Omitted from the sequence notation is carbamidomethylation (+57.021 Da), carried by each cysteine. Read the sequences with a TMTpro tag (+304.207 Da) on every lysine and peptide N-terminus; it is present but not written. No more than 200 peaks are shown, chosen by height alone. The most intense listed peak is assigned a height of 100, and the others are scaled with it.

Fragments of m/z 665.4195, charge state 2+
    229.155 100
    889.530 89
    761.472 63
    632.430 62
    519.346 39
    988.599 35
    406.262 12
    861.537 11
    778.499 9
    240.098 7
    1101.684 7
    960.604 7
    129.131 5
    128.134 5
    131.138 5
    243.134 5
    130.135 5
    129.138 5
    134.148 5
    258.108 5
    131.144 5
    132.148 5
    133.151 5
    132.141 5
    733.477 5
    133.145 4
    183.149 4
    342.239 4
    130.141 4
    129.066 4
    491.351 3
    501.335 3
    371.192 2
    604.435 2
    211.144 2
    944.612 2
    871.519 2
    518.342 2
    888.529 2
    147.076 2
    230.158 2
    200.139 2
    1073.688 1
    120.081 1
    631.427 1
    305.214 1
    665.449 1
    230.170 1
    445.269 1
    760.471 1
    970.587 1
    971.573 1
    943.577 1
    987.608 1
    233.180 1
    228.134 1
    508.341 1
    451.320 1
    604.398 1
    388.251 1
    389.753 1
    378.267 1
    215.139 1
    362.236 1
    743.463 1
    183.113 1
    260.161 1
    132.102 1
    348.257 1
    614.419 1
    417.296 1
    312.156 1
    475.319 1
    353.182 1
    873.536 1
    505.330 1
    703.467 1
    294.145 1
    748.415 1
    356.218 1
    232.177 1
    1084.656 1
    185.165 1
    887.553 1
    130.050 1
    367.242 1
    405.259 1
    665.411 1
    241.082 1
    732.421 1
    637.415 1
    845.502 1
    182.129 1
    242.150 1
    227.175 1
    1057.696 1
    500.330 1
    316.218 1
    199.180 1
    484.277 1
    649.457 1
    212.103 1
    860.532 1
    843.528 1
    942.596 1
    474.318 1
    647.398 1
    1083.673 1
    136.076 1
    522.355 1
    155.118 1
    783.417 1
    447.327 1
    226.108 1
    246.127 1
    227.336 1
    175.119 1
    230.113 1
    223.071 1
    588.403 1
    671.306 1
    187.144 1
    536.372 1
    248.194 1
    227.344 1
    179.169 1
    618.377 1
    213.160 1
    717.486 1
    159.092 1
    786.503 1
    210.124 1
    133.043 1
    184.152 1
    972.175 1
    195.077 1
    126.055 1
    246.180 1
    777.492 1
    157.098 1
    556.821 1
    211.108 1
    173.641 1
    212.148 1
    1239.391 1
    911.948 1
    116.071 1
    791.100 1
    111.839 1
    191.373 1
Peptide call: TILEQVLPI
Confidence: 0.99
Lower-ranked matches: none
Modified residues: only the fixed ones; Formula: C56[13C]7H109N11[15N]2O17; Error: +0.3 ppm; Bonds covered: 7 of 8; Protein: DnaJ heat shock protein family (Hsp40) member B1 (Dnajb1, D3ZUU5); Location: 448-456; Observed mass: 1328.824 Da; Order not shown by the fragments: P8-I9
Annotation: y2+ 229.155; y3+ 342.239; b1+ 406.262; b2+ 519.346; b3+ 632.430; b4+ 761.472; b5+ 889.530; b6+ 988.599; b7+ 1101.684; y2-H2O+ 211.144; b2-H2O+ 501.335; b3-H2O+ 614.419; b4-H2O+ 743.463; b5-H2O+ 871.519; b6-H2O+ 970.587; b6-NH3+ 971.573; b7-H2O+ 1083.673; b7-NH3+ 1084.656; a1+ 378.267; a2+ 491.351; a3+ 604.435; a4+ 733.477; a5+ 861.537; a6+ 960.604; a7+ 1073.688; int. VL-CO 185.165; int. IL-CO 199.180; int. QV-CO 200.139; int. VL 213.160; int. LE-CO 215.139; int. IL 227.175; int. QV 228.134; int. EQ-CO 230.113; int. EQ-H2O 240.098; int. LE 243.134; int. EQ 258.108; int. LEQ-H2O 353.182; int. ILE 356.218; int. LEQ 371.192; int. ILEQ 484.277; whole tag 305.214; reporter 128.134; reporter 129.131; reporter 129.138; reporter 130.135; reporter 130.141; reporter 131.138; reporter 131.144; reporter 132.141; reporter 132.148; reporter 133.145; reporter 133.151; reporter 134.148; y2-H2O+ 13C 212.148; y2+ 13C 230.158

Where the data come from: Sample species: Rattus norvegicus. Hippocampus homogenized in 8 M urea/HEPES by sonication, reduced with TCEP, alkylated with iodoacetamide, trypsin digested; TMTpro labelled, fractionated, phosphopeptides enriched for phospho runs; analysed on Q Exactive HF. Sample details: material: hippocampus; time: aged (70 weeks old at start); tmt mix: ethanol gavage and water gavage rats; fraction: 10. The peptides come from proteins digested with trypsin. Note that the instrument was Q Exactive HF.